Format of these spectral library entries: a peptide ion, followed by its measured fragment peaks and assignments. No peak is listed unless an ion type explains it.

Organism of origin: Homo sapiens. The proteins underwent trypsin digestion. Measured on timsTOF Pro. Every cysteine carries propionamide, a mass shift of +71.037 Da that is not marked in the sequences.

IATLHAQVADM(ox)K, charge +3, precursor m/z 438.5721
<peaks>
294.149:44 (y2);
345.177:38 (y3-64);
416.215:14 (y4-64);
458.221:13 (y8^2);
480.214:17 (y4);
515.279:18 (y5-64);
579.285:15 (y5);
643.341:26 (y6-64);
707.338:11 (y6);
714.379:100 (y7-64);
735.414:13 (b7);
778.377:75 (y7);
851.434:38 (y8-64);
915.434:25 (y8)
</peaks>
Assignment confidence: near certain